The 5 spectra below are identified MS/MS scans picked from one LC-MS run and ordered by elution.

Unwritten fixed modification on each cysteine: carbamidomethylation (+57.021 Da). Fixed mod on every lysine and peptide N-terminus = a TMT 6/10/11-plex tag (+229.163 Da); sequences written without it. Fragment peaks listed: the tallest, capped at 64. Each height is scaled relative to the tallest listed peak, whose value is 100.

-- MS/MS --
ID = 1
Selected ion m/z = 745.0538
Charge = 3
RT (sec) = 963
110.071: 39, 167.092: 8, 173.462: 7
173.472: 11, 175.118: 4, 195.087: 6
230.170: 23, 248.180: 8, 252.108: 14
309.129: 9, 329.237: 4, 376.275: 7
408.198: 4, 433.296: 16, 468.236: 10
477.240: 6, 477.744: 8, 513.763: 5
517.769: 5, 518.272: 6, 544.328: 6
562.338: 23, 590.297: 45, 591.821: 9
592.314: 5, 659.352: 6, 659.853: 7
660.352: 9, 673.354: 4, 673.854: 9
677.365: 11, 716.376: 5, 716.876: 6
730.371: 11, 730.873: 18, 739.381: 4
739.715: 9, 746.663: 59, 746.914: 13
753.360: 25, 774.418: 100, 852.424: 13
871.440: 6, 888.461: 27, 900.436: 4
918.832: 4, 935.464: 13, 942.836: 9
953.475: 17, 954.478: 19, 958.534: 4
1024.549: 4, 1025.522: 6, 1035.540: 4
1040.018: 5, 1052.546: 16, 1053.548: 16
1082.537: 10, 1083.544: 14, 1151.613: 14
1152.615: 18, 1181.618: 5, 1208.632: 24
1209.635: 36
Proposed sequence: TSGN(+0.98)YVTVVGHNPDEGK
Assignment confidence: 0.95
Runners-up: none in contention
Mass error: -1.5 ppm
Cleavages seen: 13 of 16
Peak assignments: imm(H) (110.071), internal GH-28 (167.092), internal GH (195.087), whole tag (230.170), internal HN (252.108), internal GHN (309.129), y1 (376.275), internal VGHN (408.198), y2 (433.296), y3-18 (544.328), y3 (562.338), b4 (590.297), y4-18 (659.352), b11(2+) (673.354), y4 (677.365), b12(2+) (730.371), b12(2+) 13C (730.873), prec-17(3+) (739.381), prec-17(3+) 13C (739.715), b5 (753.360), y5 (774.418), b6 (852.424), y6-17 (871.440), y6 (888.461), b7-18 (935.464), b7 (953.475), b7 13C (954.478), a8 (1024.549), y7 (1025.522), b8 (1052.546), b8 13C (1053.548), y8 (1082.537), b9 (1151.613), b9 13C (1152.615), y9 (1181.618), b10 (1208.632), b10 13C (1209.635)

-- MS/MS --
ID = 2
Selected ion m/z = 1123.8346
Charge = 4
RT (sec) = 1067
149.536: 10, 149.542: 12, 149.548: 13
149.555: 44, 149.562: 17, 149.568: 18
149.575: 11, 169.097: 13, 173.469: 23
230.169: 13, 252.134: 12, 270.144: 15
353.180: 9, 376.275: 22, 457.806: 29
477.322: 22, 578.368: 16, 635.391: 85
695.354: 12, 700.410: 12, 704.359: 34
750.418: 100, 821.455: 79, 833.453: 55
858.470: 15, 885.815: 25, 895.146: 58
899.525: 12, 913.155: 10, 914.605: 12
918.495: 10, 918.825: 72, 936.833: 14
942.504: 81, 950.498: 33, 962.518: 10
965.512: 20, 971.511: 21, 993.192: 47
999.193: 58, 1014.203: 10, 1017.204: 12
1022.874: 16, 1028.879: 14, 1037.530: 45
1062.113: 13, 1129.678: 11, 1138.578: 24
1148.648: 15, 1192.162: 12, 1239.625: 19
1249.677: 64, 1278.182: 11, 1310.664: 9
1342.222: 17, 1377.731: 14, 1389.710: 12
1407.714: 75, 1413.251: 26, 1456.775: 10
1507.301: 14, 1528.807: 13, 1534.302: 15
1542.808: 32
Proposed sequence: VIKDQEVEIREPINSSSNGQAASTAPATTSEAN(+0.98)GTTK via the M+2 peak
Assignment confidence: 0.90
Runners-up: none in contention
Cleavages seen: 18 of 36
Peak assignments: internal AP (169.097), whole tag (230.169), internal TAP-18 (252.134), internal TAP (270.144), y1 (376.275), b4(2+) (457.806), y2 (477.322), y3 (578.368), y4 (635.391), y12-18(2+) (695.354), b8(2+) (700.410), y12(2+) (704.359), y5 (750.418), y6 (821.455), b11(2+) (899.525), b4 (914.605), b21(3+) (918.495), b21(3+) 13C (918.825), y7 (950.498), y8 (1037.530), y9 (1138.578), b16(2+) (1148.648), b17(2+) (1192.162), y10 (1239.625), y11 (1310.664), y12-18 (1389.710), y12 (1407.714)

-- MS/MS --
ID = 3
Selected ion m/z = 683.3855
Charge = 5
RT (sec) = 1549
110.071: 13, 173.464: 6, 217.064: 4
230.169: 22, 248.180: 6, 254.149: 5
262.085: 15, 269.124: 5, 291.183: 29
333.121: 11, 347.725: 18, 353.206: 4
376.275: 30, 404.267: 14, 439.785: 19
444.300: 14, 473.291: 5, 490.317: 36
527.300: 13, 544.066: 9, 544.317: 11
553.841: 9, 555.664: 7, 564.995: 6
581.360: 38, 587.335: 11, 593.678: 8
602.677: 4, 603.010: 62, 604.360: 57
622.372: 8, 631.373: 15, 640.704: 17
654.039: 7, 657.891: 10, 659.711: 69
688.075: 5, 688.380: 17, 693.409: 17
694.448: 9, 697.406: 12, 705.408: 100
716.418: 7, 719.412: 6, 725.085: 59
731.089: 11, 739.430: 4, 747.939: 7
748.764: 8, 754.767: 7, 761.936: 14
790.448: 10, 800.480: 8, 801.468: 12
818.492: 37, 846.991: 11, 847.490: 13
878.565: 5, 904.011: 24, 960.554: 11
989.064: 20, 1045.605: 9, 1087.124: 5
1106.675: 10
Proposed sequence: TIHILAIDHAAHGLNIGLTAM(+15.99)NALTNNK via the M+1 peak
Assignment confidence: 0.98
Runners-up: none in contention
Cleavages seen: 23 of 27
Peak assignments: imm(H) (110.071), whole tag (230.169), internal M(+15.99)N (262.085), b3(2+) (291.183), internal AM(+15.99)N (333.121), b4(2+) (347.725), y4(2+) (353.206), y1 (376.275), b5(2+) (404.267), b6(2+) (439.785), b2 (444.300), y2-17 (473.291), y2 (490.317), b13(3+) (527.300), b8(2+) (553.841), b14(3+) (564.995), b3 (581.360), y3-17 (587.335), b15(3+) (603.010), y3 (604.360), b9(2+) (622.372), b16(3+) (640.704), b10(2+) (657.891), b17(3+) (659.711), y4-17 (688.380), b11(2+) (693.409), b4 (694.448), b18(3+) (697.406), y4 (705.408), b19(3+) (731.089), b20(3+) (754.767), b12(2+) (761.936), b13(2+) (790.448), y5-18 (800.480), y5-17 (801.468), y5 (818.492), b14(2+) (846.991), b14(2+) 13C (847.490), b6 (878.565), b15(2+) (904.011), b16(2+) (960.554), b17(2+) (989.064), b18(2+) (1045.605), b19-18(2+) (1087.124), b8 (1106.675)

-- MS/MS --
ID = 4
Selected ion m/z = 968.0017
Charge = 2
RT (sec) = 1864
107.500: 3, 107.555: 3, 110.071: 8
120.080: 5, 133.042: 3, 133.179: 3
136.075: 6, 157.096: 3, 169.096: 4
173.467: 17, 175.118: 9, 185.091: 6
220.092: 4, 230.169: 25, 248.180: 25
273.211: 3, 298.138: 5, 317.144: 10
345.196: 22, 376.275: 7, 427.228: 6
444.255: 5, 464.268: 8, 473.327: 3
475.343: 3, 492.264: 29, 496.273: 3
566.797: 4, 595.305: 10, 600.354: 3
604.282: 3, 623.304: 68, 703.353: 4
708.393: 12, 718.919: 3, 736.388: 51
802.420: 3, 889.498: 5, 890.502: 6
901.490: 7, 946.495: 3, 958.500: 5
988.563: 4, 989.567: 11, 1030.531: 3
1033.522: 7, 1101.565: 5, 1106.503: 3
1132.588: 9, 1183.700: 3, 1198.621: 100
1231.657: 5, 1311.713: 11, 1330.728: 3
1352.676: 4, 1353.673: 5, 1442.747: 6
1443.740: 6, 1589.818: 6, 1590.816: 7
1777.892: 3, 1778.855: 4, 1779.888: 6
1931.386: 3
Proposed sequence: DFMIPAEVVVCPTAR via the M+1 peak
Assignment confidence: 0.99
Runners-up: none in contention
Cleavages seen: 12 of 14
Peak assignments: imm(F) (120.080), imm(C(cam)) (133.042), internal PA (169.096), y1 (175.118), whole tag (230.169), internal PAE (298.138), b1 (345.196), y4-17 (427.228), y4 (444.255), a2 (464.268), b2 (492.264), internal PAEVV (496.273), a3 (595.305), y5 (604.282), b3 (623.304), y6 (703.353), a4 (708.393), b4 (736.388), y7 (802.420), y8 (901.490), prec-18(2+) (958.500), y9 (1030.531), b7 (1033.522), y10 (1101.565), b8 (1132.588), y11 (1198.621), b9 (1231.657), y12 (1311.713), b10 (1330.728), y13 (1442.747), y13 13C (1443.740), y14 (1589.818), y14 13C (1590.816)

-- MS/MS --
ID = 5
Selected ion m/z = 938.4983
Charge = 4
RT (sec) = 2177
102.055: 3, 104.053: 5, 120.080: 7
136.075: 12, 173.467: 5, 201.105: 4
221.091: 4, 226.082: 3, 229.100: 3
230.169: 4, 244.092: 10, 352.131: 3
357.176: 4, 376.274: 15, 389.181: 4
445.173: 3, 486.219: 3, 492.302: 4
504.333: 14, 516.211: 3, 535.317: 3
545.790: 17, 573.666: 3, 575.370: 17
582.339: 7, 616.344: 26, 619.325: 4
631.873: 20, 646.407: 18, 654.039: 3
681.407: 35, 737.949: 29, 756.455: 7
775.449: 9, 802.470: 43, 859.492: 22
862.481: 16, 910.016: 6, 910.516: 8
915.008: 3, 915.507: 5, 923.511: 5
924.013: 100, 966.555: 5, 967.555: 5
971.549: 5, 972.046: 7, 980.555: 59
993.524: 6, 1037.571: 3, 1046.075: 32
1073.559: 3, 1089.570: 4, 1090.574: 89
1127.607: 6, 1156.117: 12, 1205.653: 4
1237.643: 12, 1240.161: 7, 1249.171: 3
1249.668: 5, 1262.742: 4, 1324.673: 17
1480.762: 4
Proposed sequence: AAIRDPNPVVVLENELM(+15.99)YGVSFPMSEAAQK via the M+1 peak
Assignment confidence: 0.99
Runners-up: none in contention
Cleavages seen: 21 of 29
Peak assignments: imm(E) (102.055), imm(M) (104.053), imm(F) (120.080), imm(Y) (136.075), internal PM-28 (201.105), internal YG (221.091), internal EN-18 (226.082), internal PM (229.100), whole tag (230.169), internal EN (244.092), internal LEN (357.176), y1 (376.274), internal PMSE (445.173), internal LENE (486.219), y2 (504.333), internal PMSEA (516.211), y8(2+) (545.790), y3 (575.370), b9(2+) (582.339), y9(2+) (619.325), b10(2+) (631.873), y4 (646.407), b11(2+) (681.407), b12(2+) (737.949), b5 (756.455), y5 (775.449), b13(2+) (802.470), b14(2+) (859.492), y6 (862.481), b15-18(2+) (915.008), b15-17(2+) (915.507), b15(2+) (924.013), b7 (967.555), b16-18(2+) (971.549), b16-17(2+) (972.046), b16(2+) (980.555), y7 (993.524), y8 (1090.574), y9 (1237.643), b10 (1262.742), y10 (1324.673), y12 (1480.762)

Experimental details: Origin (species): Thermochaetoides thermophila. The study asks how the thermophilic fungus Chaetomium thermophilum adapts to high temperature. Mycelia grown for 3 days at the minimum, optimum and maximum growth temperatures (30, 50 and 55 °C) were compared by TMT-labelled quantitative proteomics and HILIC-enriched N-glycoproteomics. Experimental condition: strain: CGMCC 3.17990; material: mycelium; medium: CCM medium; time: 3 days growth; temperature: 30, 50 and 55 °C mixed in one TMT set; fraction: 8. Digestion protease: trypsin. The mass spectrometer used was Q Exactive Plus, with HCD as the fragmentation method.